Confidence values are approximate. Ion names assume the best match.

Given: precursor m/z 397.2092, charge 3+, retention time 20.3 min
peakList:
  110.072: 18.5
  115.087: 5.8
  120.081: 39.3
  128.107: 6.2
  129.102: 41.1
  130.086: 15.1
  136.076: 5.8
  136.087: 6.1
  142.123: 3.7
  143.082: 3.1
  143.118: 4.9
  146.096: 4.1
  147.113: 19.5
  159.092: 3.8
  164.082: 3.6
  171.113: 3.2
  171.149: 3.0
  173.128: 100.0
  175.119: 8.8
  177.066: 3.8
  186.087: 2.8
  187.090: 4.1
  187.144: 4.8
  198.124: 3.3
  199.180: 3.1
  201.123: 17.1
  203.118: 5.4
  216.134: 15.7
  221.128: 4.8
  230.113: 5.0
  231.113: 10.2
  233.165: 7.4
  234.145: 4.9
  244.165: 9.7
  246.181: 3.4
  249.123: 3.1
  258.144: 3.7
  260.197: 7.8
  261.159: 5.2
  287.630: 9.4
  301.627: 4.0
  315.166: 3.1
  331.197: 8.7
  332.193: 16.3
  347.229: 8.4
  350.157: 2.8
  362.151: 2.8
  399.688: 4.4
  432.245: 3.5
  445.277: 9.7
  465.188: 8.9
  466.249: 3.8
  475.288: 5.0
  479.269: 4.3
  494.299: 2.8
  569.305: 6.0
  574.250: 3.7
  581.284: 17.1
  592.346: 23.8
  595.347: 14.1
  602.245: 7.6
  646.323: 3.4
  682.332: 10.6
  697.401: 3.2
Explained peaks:
147.113 → y1 +K
246.181 → y2 +V
475.288 → y4 +TQ
164.082 → b1 +(+26)-H
350.157 → b2 +W
465.188 → b3 +D
602.245 → b4 +H
301.627 → b4^2
129.102 → y1-H2O
130.086 → y1-NH3
399.688 → b6-H2O^2
136.087 → a1
574.250 → a4
110.072 → Imm-H
159.092 → Imm-W
Possible peptides: {"(+26)-HWDHLTQVK": 0.80}
Measured neutral mass: 1188.606 Da

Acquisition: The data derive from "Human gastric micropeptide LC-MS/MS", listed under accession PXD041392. The sample was sourced from Homo sapiens. Recorded for this sample: extract: 3-10 kDa ultrafiltration fraction. The protease used was trypsin. Instrument and fragmentation method: Orbitrap Fusion Lumos, HCD.